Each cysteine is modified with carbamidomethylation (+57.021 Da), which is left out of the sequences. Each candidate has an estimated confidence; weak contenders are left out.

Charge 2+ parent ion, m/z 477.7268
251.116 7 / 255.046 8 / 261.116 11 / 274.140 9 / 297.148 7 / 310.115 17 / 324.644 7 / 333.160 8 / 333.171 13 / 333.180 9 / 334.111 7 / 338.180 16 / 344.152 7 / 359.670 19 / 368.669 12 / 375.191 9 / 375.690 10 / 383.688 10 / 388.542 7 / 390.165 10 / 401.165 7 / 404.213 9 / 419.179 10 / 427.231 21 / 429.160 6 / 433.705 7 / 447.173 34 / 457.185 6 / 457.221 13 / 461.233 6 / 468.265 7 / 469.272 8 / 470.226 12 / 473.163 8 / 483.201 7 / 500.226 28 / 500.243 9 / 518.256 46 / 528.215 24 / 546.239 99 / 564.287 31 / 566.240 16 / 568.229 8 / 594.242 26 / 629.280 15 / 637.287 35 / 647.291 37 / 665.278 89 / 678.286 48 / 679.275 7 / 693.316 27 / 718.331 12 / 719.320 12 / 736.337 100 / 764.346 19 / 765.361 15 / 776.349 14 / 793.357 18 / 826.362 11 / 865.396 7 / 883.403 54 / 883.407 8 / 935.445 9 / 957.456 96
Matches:
1. AFGDHHVTA, confident
Modified residues: none
Elemental formula: C42H59N13O13
Calculated monoisotopic mass: 953.4355 Da
Matched intensity: 37%
Backbone bonds with an ion: 7 of 8
Protein match: TonB-dependent receptor (CCNA_00615, A0A0H3C5V2)
Protein's organism: Caulobacter vibrioides
Neutral mass: 953.439 Da
Residues the ladder does not order: G3-D4
Fragment matches:
| m/z | ion |
|---|---|
| 310.115 | int. GDH |
| 338.180 | int. HVT |
| 359.670 | y7-18^2+ |
| 368.669 | y7^2+ |
| 427.231 | y4 |
| 447.173 | int. GDHH |
| 457.185 | int. FGDH |
| 500.226 | a5 |
| 528.215 | b5 |
| 564.287 | y5 |
| 637.287 | a6 |
| 665.278 | b6 |
| 718.331 | y7-18 |
| 736.337 | y7 |
| 764.346 | b7 |
| 865.396 | b8 |
| 883.407 | y8 |

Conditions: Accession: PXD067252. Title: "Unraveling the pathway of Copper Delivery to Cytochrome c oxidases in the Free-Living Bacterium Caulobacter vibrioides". The sample analysed here came from Caulobacter vibrioides NA1000. Sample conditions: strain: NA1000; material: whole cells. Proteolysis was carried out with trypsin. Spectra were acquired on timsTOF Pro.